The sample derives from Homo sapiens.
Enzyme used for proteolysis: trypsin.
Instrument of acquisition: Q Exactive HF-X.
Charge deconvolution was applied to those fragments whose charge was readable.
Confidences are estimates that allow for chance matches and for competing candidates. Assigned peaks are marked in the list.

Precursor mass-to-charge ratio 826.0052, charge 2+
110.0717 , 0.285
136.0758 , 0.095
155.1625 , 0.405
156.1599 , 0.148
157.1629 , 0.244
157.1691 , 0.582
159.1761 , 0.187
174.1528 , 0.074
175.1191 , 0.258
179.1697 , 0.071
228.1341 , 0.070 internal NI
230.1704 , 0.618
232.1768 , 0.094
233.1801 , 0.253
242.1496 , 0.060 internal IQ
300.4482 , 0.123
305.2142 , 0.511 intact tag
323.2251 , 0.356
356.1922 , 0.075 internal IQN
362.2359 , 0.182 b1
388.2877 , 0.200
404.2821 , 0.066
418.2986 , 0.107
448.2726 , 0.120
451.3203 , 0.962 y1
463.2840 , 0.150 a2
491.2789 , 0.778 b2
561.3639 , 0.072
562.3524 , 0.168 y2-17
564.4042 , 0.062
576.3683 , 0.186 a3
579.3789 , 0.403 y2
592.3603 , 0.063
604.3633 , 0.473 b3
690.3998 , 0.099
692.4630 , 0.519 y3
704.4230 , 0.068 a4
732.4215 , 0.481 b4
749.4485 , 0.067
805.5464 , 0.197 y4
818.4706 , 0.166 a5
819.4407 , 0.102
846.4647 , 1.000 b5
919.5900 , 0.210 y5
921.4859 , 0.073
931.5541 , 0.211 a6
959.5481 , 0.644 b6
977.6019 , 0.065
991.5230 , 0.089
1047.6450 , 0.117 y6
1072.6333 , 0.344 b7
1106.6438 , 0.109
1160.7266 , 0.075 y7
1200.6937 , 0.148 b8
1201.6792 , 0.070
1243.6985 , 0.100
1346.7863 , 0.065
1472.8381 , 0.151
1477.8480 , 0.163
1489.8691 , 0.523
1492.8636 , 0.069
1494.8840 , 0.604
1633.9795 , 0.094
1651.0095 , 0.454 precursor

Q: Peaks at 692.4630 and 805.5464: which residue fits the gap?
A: It works out to 113.0834, which fits leucine or isoleucine (L/I) (residue mass 113.0841).

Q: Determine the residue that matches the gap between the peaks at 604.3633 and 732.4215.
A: Here the gap is 128.0582, a match for glutamine (Q) with its residue mass of 128.0586.

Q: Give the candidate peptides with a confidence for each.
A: [TMTpro]-GEIQNILQK[TMTpro]
Conf.: 99%
Also possible: nothing close